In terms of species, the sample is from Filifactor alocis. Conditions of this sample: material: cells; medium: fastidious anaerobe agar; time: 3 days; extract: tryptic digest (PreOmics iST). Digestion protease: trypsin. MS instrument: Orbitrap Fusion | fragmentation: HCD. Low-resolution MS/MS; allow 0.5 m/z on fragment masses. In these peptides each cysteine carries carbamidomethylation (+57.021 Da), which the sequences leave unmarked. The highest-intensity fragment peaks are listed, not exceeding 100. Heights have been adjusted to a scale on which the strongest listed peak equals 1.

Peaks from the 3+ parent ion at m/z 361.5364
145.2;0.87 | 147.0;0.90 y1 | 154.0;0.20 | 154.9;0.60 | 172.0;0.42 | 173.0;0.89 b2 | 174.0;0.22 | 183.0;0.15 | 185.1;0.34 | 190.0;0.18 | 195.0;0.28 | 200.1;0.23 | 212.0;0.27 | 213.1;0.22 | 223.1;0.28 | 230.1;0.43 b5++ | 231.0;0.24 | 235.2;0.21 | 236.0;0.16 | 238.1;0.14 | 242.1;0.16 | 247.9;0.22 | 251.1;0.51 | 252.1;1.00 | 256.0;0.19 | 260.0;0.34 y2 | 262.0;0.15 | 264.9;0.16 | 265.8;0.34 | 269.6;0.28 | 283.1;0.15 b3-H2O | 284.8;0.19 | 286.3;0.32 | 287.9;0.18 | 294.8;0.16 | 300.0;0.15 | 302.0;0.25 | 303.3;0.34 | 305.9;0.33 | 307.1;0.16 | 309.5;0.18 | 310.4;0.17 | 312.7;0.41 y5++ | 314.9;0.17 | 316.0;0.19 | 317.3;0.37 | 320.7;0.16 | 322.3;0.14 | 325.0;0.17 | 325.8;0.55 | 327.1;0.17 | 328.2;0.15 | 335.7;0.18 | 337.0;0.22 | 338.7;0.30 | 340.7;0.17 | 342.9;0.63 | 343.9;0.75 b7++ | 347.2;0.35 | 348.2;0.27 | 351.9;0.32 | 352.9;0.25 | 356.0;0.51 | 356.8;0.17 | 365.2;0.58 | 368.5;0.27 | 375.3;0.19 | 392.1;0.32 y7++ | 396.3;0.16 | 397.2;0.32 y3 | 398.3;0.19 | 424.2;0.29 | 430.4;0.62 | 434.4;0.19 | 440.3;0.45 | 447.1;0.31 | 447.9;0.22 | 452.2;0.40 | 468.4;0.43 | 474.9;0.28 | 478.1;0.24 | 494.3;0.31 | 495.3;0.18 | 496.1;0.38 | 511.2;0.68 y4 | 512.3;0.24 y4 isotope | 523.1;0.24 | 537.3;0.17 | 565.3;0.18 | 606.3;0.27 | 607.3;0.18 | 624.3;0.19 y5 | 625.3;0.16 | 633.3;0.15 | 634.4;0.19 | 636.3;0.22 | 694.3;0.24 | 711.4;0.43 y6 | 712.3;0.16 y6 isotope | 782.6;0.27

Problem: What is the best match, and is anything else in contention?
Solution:
* ATQASLNHIK (firm)

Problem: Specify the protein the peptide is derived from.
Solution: Endoribonuclease L-PSP (HMPREF0389_00588, D6GSN0), residues 49 to 58.

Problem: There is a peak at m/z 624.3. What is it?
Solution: Assignment for m/z 624.3: y5, i.e. the last 5 residues (LNHIK), charge 1+.